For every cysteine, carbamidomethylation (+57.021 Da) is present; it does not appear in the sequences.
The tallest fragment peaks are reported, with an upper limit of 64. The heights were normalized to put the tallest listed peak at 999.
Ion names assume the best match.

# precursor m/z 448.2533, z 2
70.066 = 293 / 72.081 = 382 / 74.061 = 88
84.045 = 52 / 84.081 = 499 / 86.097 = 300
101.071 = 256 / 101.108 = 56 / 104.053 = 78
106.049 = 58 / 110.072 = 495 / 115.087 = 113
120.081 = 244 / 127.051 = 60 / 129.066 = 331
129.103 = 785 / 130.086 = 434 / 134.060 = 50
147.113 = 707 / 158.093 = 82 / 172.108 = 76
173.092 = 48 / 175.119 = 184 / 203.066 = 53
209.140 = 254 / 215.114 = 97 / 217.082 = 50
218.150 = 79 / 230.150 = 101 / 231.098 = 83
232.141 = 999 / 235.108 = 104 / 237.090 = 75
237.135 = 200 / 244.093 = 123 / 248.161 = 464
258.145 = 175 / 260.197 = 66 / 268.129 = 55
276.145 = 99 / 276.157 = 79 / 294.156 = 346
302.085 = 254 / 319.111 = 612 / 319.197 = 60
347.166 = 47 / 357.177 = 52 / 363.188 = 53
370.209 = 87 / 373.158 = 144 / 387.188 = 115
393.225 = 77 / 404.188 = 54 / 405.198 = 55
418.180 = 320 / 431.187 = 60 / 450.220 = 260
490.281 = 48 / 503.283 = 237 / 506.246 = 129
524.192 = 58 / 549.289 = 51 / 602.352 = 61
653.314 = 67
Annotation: 70.066: imm P; 72.081: imm V; 74.061: imm T; 84.081: imm K-NH3; 101.108: imm K; 110.072: imm H; 129.103: a2; 130.086: y1-NH3; 147.113: y1; 218.150: y2; 276.145: b3-H2O; 294.156: b3; 319.197: y3; 357.177: internal PSTA; 370.209: y7++; 393.225: b4; 490.281: b5; 503.283: y5; 602.352: y6
Putative IDs:
- GVHVPSTAK (prob. 99%)
Formula: C39H66N12O12
Calculated mass: 894.4923 Da
Intensity explained: 40%
Cleavages seen: 7 of 8
Species: Staphylococcus aureus
Order not shown by the fragments: G1-V2
Likely interfering peptide: AGDFTEEK, 2+, precursor 448.70. Ions: 129.066: b2; 244.093: b3; 276.157: y2; 405.198: y3; 506.246: y4; 653.314: y5

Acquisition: Taxon: Staphylococcus aureus. The proteins had been digested by trypsin. Source instrument: Q Exactive HF.